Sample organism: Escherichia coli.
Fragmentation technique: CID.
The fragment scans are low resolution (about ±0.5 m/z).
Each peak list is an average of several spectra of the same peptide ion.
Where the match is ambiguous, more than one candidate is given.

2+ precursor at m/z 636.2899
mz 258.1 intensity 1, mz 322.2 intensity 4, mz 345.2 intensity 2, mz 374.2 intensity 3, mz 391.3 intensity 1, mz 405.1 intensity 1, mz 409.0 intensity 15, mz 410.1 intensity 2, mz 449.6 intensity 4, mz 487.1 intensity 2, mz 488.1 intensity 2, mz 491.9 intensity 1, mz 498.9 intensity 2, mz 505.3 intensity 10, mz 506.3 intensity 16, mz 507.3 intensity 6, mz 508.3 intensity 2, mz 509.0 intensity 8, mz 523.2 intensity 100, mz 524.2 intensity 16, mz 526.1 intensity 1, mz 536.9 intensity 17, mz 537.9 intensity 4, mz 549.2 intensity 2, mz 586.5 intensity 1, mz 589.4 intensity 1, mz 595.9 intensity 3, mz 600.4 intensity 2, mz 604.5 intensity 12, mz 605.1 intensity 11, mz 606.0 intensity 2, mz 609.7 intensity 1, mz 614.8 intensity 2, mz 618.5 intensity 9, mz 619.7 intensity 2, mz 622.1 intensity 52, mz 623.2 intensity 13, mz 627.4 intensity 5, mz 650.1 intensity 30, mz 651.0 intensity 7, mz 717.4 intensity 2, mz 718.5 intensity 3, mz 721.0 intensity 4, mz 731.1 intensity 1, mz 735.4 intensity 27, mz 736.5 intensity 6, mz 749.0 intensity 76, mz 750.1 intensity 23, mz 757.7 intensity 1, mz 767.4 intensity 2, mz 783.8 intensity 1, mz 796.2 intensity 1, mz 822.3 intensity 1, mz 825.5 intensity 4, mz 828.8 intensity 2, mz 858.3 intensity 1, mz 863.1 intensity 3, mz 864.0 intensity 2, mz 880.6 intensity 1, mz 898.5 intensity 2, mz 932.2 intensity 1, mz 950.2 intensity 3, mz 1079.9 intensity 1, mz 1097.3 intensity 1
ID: Q(-17.03)FDYLVNSM(+15.99)R [very strong]
Formula: C56H82N14O18S; Explained intensity: 78%; Protein match: RNA polymerase sigma factor RpoD (rpoD, P00579); Species: Escherichia coli; Order not fixed by the main ion series: Q1-D3, M9-R10
Peak labels:
mz 258.1 intensity 1 <n/a>, mz 322.2 intensity 4 <y2>, mz 345.2 intensity 2 <n/a>, mz 374.2 intensity 3 <b3>, mz 391.3 intensity 1 <n/a>, mz 405.1 intensity 1 <n/a>, mz 409.0 intensity 15 <y3>, mz 410.1 intensity 2 <y3 isotope>, mz 449.6 intensity 4 <y7++>, mz 487.1 intensity 2 <n/a>, mz 488.1 intensity 2 <n/a>, mz 491.9 intensity 1 <n/a>, mz 498.9 intensity 2 <n/a>, mz 505.3 intensity 10 <n/a>, mz 506.3 intensity 16 <n/a>, mz 507.3 intensity 6 <n/a>, mz 508.3 intensity 2 <n/a>, mz 509.0 intensity 8 <a4>, mz 523.2 intensity 100 <y4>, mz 524.2 intensity 16 <y4 isotope>, mz 526.1 intensity 1 <n/a>, mz 536.9 intensity 17 <b4>, mz 537.9 intensity 4 <b4 isotope>, mz 549.2 intensity 2 <n/a>, mz 586.5 intensity 1 <n/a>, mz 589.4 intensity 1 <n/a>, mz 595.9 intensity 3 <n/a>, mz 600.4 intensity 2 <n/a>, mz 604.5 intensity 12 <n/a>, mz 605.1 intensity 11 <y5-NH3>, mz 606.0 intensity 2 <y5-NH3 isotope>, mz 609.7 intensity 1 <n/a>, mz 614.8 intensity 2 <n/a>, mz 618.5 intensity 9 <n/a>, mz 619.7 intensity 2 <n/a>, mz 622.1 intensity 52 <y5>, mz 623.2 intensity 13 <y5 isotope>, mz 627.4 intensity 5 <n/a>, mz 650.1 intensity 30 <b5>, mz 651.0 intensity 7 <b5 isotope>, mz 717.4 intensity 2 <n/a>, mz 718.5 intensity 3 <n/a>, mz 721.0 intensity 4 <n/a>, mz 731.1 intensity 1 <n/a>, mz 735.4 intensity 27 <y6>, mz 736.5 intensity 6 <y6 isotope>, mz 749.0 intensity 76 <b6>, mz 750.1 intensity 23 <b6 isotope>, mz 757.7 intensity 1 <n/a>, mz 767.4 intensity 2 <n/a>, mz 783.8 intensity 1 <n/a>, mz 796.2 intensity 1 <n/a>, mz 822.3 intensity 1 <n/a>, mz 825.5 intensity 4 <n/a>, mz 828.8 intensity 2 <n/a>, mz 858.3 intensity 1 <n/a>, mz 863.1 intensity 3 <b7>, mz 864.0 intensity 2 <b7 isotope>, mz 880.6 intensity 1 <n/a>, mz 898.5 intensity 2 <n/a>, mz 932.2 intensity 1 <n/a>, mz 950.2 intensity 3 <b8>, mz 1079.9 intensity 1 <n/a>, mz 1097.3 intensity 1 <n/a>